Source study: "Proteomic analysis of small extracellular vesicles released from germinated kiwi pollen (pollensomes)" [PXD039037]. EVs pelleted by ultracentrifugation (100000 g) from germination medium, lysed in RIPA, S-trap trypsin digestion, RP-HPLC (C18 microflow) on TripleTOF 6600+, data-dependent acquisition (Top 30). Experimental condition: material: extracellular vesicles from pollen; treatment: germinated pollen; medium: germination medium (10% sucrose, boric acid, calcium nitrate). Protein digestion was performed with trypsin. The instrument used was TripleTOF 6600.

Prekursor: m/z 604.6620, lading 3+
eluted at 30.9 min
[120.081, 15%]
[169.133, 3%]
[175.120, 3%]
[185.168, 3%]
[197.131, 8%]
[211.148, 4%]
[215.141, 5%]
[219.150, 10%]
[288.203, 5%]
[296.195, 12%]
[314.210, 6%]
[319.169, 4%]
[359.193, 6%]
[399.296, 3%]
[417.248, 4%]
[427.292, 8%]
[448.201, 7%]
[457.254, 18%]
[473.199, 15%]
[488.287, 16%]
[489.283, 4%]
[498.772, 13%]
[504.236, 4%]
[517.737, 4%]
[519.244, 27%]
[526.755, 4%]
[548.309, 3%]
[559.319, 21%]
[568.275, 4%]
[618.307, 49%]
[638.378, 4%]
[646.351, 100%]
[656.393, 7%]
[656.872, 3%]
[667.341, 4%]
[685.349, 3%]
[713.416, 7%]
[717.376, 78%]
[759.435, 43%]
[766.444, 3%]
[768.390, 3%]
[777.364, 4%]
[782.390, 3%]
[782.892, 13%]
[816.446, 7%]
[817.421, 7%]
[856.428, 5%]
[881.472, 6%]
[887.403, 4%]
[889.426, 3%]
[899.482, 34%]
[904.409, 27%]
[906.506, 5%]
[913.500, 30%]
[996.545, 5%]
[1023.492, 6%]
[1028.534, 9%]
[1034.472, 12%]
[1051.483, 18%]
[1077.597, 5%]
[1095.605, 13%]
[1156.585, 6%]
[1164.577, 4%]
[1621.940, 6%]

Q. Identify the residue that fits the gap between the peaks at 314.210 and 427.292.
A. Spacing 113.082 -> leucine or isoleucine (L/I), residue mass 113.084.

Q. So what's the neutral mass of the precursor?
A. 1810.964 Da, which is the difference m/z − 1.00728 multiplied by 3.

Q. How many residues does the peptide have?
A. It contains 18 residues.

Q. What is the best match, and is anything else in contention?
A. ITVITQGADPVVVAEDGK 99%

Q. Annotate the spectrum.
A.
- 448.201: y4
- 519.244: y5
- 618.307: y6
- 717.376: y7
- 359.193: y7++
- 816.446: y8
- 913.500: y9
- 457.254: y9++
- 1028.534: y10
- 1156.585: y12
- 215.141: b2
- 314.210: b3
- 427.292: b4
- 656.393: b6
- 713.416: b7
- 899.482: b9
- 996.545: b10
- 1095.605: b11
- 197.131: b2-H2O
- 296.195: b3-H2O
- 638.378: b6-H2O
- 766.444: b8-H2O
- 881.472: b9-H2O
- 1077.597: b11-H2O
- 399.296: a4

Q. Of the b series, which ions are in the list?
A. b2, b3, b4, b6, b7, b9, b10 and b11.

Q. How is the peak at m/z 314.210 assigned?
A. Assignment for m/z 314.210: b3, i.e. the first 3 residues (ITV), charge 1+.